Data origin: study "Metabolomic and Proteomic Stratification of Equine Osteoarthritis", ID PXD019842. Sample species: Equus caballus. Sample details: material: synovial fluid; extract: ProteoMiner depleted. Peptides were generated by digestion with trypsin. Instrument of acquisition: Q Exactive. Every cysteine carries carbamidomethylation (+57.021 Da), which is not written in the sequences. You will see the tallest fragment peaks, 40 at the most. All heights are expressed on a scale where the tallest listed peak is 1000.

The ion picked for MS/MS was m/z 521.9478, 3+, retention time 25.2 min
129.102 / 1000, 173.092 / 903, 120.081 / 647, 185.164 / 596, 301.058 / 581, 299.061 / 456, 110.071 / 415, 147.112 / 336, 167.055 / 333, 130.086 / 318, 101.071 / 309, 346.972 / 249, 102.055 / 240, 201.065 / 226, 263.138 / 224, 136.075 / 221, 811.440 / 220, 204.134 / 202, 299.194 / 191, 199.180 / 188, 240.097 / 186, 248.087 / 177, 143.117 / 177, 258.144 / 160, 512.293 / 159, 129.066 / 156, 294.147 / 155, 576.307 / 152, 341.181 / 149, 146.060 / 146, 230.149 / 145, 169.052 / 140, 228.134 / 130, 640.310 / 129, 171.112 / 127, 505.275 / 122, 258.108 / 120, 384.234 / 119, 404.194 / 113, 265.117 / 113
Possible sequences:
1) LNRQLEGLAFQM[+15.9949]K 99%
Precursor mass error: -1.5 ppm
Intensity explained: 39%
Backbone bonds with an ion: 7 of 12
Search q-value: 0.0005
Measured neutral mass: 1562.822 Da
Order not fixed by the main ion series: L1-N2, L5-G7, A9-Q11
Peak labels: {"imm Q": 101.071, "imm E": 102.055, "imm F": 120.081, "y1-H2O": 129.102, "y1-NH3": 130.086, "y1": 147.112, "b2": 228.134, "y2-CH4SO": 230.149, "y2": 294.147, "b3": 384.234, "y3-H2O": 404.194, "y4-CH4SO": 505.275, "b4": 512.293, "y5": 640.310, "b7": 811.440}